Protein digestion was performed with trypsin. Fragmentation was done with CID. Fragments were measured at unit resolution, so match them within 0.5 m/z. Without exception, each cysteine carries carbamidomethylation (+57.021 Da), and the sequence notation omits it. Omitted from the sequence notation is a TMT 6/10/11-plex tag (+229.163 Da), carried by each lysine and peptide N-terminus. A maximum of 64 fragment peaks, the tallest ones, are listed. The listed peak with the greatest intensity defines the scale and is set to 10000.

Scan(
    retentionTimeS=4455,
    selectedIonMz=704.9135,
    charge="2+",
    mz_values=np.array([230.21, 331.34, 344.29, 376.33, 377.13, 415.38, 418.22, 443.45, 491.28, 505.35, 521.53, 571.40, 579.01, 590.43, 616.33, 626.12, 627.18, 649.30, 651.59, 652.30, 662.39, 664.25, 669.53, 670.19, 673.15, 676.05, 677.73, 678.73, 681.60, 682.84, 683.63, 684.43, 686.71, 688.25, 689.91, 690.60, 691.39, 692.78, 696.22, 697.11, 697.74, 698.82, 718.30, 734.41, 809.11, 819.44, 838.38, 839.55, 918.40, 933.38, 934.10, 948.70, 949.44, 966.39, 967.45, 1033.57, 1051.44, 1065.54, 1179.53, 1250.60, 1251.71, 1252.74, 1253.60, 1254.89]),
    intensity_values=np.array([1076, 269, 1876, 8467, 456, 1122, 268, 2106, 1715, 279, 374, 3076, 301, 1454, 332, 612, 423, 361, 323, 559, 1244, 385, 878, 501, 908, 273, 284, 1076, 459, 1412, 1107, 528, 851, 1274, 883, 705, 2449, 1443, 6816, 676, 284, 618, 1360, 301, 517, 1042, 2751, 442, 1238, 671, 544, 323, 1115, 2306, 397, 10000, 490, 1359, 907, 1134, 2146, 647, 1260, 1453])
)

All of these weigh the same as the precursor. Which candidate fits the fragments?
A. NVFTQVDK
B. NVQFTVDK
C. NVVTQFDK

B

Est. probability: 99%
Peak annotations:
  1033.57 b7
  376.33 y1
  696.22 precursor-H2O++
  571.40 b3
  838.38 y5
  691.39 y4
  966.39 y6
  443.45 b2
  344.29 b1
  491.28 y2
  590.43 y3
  718.30 b4
  1065.54 y7
  918.40 b6
  415.38 a2
  949.44 y6-NH3
  819.44 b5
  377.13 y1 isotope
  839.55 y5 isotope
  967.45 y6 isotope